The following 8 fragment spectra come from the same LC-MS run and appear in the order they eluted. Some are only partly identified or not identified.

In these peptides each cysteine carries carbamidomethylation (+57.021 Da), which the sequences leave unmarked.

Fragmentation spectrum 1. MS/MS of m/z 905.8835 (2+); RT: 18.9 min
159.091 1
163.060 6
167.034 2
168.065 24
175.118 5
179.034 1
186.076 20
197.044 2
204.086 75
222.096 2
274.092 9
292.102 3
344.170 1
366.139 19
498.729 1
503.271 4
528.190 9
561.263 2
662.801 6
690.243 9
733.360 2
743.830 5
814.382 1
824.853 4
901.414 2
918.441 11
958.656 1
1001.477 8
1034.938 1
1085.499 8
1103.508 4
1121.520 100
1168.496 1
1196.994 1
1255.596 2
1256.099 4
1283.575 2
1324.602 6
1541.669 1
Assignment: NATEAAWR carrying about 892 Da of N-glycan of unsettled composition
Certainty: 90%
Identified fragments:
159.091 1 immonium W
163.060 6 n/a
167.034 2 n/a
168.065 24 HexNAc-2H2O oxonium
175.118 5 y1
179.034 1 n/a
186.076 20 HexNAc-H2O oxonium
197.044 2 n/a
204.086 75 HexNAc oxonium
222.096 2 n/a
274.092 9 n/a
292.102 3 n/a
344.170 1 y2-NH3
366.139 19 HexHexNAc oxonium
498.729 1 n/a
503.271 4 y4
528.190 9 Hex2HexNAc oxonium
561.263 2 Y1²⁺
662.801 6 Y2²⁺
690.243 9 n/a
733.360 2 y6
743.830 5 Y3²⁺
814.382 1 n/a
824.853 4 Y4²⁺
901.414 2 n/a
918.441 11 Y0
958.656 1 n/a
1001.477 8 n/a
1034.938 1 n/a
1085.499 8 n/a
1103.508 4 n/a
1121.520 100 Y1
1168.496 1 n/a
1196.994 1 n/a
1255.596 2 n/a
1256.099 4 n/a
1283.575 2 n/a
1324.602 6 Y2
1541.669 1 n/a

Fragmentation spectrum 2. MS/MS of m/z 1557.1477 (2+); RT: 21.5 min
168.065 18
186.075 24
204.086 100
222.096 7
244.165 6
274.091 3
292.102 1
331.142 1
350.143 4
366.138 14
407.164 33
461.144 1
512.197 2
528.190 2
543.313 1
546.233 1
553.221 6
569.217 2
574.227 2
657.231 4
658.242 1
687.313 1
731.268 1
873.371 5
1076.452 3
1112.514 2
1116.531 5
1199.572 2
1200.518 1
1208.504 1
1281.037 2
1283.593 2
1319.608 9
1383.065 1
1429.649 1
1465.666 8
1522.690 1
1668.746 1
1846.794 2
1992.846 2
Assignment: NECGILADPK with an N-glycan of about 1997 Da, composition not settled
Certainty: 90%
Identified fragments:
168.065 18 HexNAc-2H2O oxonium
186.075 24 HexNAc-H2O oxonium
204.086 100 HexNAc oxonium
222.096 7 n/a
244.165 6 y2
274.091 3 n/a
292.102 1 n/a
331.142 1 CGI internal
350.143 4 n/a
366.138 14 HexHexNAc oxonium
407.164 33 n/a
461.144 1 b4
512.197 2 HexHexNAcFuc oxonium
528.190 2 Hex2HexNAc oxonium
543.313 1 y5
546.233 1 a5
553.221 6 n/a
569.217 2 n/a
574.227 2 b5
657.231 4 n/a
658.242 1 n/a
687.313 1 b6
731.268 1 n/a
873.371 5 b8
1076.452 3 n/a
1112.514 2 n/a
1116.531 5 Y0
1199.572 2 n/a
1200.518 1 n/a
1208.504 1 n/a
1281.037 2 n/a
1283.593 2 n/a
1319.608 9 Y1
1383.065 1 n/a
1429.649 1 n/a
1465.666 8 Y1+Fuc
1522.690 1 Y2
1668.746 1 Y2+Fuc
1846.794 2 Y4
1992.846 2 n/a

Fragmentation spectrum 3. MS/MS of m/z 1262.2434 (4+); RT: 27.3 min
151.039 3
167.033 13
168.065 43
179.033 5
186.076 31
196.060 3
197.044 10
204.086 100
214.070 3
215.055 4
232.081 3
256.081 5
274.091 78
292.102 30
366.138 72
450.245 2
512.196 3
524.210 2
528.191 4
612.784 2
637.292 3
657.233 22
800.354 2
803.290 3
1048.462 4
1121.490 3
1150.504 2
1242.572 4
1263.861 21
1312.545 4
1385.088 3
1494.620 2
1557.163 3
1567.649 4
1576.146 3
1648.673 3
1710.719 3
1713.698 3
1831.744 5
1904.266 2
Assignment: EHEGAIYPDNTTDFQR, glycosylated (about 3153 Da of glycan, composition uncertain)
Certainty: 90%
Identified fragments:
151.039 3 n/a
167.033 13 n/a
168.065 43 HexNAc-2H2O oxonium
179.033 5 n/a
186.076 31 HexNAc-H2O oxonium
196.060 3 n/a
197.044 10 n/a
204.086 100 HexNAc oxonium
214.070 3 n/a
215.055 4 n/a
232.081 3 n/a
256.081 5 n/a
274.091 78 NeuAc-H2O oxonium
292.102 30 NeuAc oxonium
366.138 72 HexHexNAc oxonium
450.245 2 y3
512.196 3 HexHexNAcFuc oxonium
524.210 2 b5
528.191 4 Hex2HexNAc oxonium
612.784 2 n/a
637.292 3 b6
657.233 22 HexHexNAcNeuAc oxonium
800.354 2 b7
803.290 3 n/a
1048.462 4 Y1²⁺
1121.490 3 Y1+Fuc²⁺
1150.504 2 n/a
1242.572 4 n/a
1263.861 21 n/a
1312.545 4 n/a
1385.088 3 n/a
1494.620 2 n/a
1557.163 3 n/a
1567.649 4 n/a
1576.146 3 n/a
1648.673 3 n/a
1710.719 3 n/a
1713.698 3 n/a
1831.744 5 n/a
1904.266 2 n/a

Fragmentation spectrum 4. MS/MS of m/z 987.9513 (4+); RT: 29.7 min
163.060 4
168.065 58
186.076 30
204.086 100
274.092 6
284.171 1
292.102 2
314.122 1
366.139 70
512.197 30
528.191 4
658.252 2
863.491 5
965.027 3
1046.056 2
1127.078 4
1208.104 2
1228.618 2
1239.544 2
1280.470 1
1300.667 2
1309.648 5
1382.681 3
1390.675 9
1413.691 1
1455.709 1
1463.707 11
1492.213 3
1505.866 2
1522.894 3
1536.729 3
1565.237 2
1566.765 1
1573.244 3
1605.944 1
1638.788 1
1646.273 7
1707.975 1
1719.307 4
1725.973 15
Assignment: none found

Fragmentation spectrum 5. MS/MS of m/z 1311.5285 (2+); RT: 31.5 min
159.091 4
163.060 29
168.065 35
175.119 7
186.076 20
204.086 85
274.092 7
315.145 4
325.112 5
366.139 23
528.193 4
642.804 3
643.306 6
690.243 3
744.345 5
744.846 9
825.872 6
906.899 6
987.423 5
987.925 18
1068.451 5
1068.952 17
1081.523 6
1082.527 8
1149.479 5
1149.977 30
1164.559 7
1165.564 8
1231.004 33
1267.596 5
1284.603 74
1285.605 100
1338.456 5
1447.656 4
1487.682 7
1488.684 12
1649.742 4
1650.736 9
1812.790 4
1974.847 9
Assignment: WQMNFTVR plus an N-glycan near 1541 Da; its composition is open
Certainty: 90%
Identified fragments:
159.091 4 immonium W
163.060 29 n/a
168.065 35 HexNAc-2H2O oxonium
175.119 7 y1
186.076 20 HexNAc-H2O oxonium
204.086 85 HexNAc oxonium
274.092 7 n/a
315.145 4 b2
325.112 5 n/a
366.139 23 HexHexNAc oxonium
528.193 4 Hex2HexNAc oxonium
642.804 3 Y1²⁺
643.306 6 n/a
690.243 3 n/a
744.345 5 Y2²⁺
744.846 9 Y2²⁺ isotope
825.872 6 n/a
906.899 6 n/a
987.423 5 Y5²⁺
987.925 18 n/a
1068.451 5 n/a
1068.952 17 n/a
1081.523 6 Y0
1082.527 8 Y0 isotope
1149.479 5 n/a
1149.977 30 n/a
1164.559 7 n/a
1165.564 8 n/a
1231.004 33 n/a
1267.596 5 n/a
1284.603 74 Y1
1285.605 100 Y1 isotope
1338.456 5 n/a
1447.656 4 n/a
1487.682 7 Y2
1488.684 12 Y2 isotope
1649.742 4 Y3
1650.736 9 n/a
1812.790 4 n/a
1974.847 9 n/a

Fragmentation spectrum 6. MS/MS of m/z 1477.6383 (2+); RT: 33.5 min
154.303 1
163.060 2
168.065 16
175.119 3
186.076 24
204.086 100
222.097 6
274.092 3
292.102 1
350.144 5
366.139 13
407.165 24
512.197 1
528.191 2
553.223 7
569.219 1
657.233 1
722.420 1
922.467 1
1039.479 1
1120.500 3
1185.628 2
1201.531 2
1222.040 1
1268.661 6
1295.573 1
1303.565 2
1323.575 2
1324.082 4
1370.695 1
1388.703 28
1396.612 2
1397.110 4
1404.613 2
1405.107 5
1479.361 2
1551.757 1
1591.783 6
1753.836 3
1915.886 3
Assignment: SYNVTSVLFR with an N-glycan of about 1769 Da, composition not settled
Certainty: 90%
Identified fragments:
154.303 1 n/a
163.060 2 n/a
168.065 16 HexNAc-2H2O oxonium
175.119 3 y1
186.076 24 HexNAc-H2O oxonium
204.086 100 HexNAc oxonium
222.097 6 n/a
274.092 3 n/a
292.102 1 n/a
350.144 5 n/a
366.139 13 HexHexNAc oxonium
407.165 24 n/a
512.197 1 HexHexNAcFuc oxonium
528.191 2 Hex2HexNAc oxonium
553.223 7 n/a
569.219 1 n/a
657.233 1 n/a
722.420 1 y6
922.467 1 n/a
1039.479 1 Y5²⁺
1120.500 3 n/a
1185.628 2 Y0
1201.531 2 n/a
1222.040 1 n/a
1268.661 6 n/a
1295.573 1 n/a
1303.565 2 n/a
1323.575 2 n/a
1324.082 4 n/a
1370.695 1 n/a
1388.703 28 Y1
1396.612 2 n/a
1397.110 4 n/a
1404.613 2 n/a
1405.107 5 n/a
1479.361 2 n/a
1551.757 1 n/a
1591.783 6 Y2
1753.836 3 Y3
1915.886 3 Y4

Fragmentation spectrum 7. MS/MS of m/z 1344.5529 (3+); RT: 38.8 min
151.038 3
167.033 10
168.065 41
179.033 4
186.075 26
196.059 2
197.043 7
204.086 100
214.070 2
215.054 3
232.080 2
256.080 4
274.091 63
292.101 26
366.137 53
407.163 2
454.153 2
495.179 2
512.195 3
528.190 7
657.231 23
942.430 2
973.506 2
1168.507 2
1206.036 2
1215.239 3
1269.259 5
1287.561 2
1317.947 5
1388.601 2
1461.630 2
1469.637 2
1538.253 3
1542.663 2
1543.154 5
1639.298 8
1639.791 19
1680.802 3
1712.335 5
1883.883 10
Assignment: none found

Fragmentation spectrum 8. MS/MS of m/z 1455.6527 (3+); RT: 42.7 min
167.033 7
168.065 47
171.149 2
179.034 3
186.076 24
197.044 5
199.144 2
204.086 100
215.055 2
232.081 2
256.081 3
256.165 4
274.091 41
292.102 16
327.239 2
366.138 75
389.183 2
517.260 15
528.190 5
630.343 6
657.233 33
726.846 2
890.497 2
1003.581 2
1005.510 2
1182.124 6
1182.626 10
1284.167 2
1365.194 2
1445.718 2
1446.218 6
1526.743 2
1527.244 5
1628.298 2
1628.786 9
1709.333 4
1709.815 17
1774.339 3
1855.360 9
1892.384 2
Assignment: VVGVPYQGN[+2204.7724]ATALFILPSEGK
Certainty: 90%
Identified fragments:
167.033 7 n/a
168.065 47 HexNAc-2H2O oxonium
171.149 2 a2
179.034 3 n/a
186.076 24 HexNAc-H2O oxonium
197.044 5 n/a
199.144 2 b2
204.086 100 HexNAc oxonium
215.055 2 n/a
232.081 2 n/a
256.081 3 n/a
256.165 4 b3
274.091 41 NeuAc-H2O oxonium
292.102 16 NeuAc oxonium
327.239 2 n/a
366.138 75 HexHexNAc oxonium
389.183 2 PYQ internal
517.260 15 y5
528.190 5 Hex2HexNAc oxonium
630.343 6 y6
657.233 33 HexHexNAcNeuAc oxonium
726.846 2 n/a
890.497 2 y8
1003.581 2 y9
1005.510 2 n/a
1182.124 6 Y1²⁺
1182.626 10 Y1²⁺ isotope
1284.167 2 n/a
1365.194 2 n/a
1445.718 2 Y4²⁺
1446.218 6 n/a
1526.743 2 Y5²⁺
1527.244 5 Y5²⁺ isotope
1628.298 2 n/a
1628.786 9 n/a
1709.333 4 n/a
1709.815 17 n/a
1774.339 3 n/a
1855.360 9 n/a
1892.384 2 n/a

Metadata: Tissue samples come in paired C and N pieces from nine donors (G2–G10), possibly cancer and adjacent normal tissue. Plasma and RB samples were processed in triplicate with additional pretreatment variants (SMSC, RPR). Digestion was done with trypsin. MS2 fragmentation method: HCD.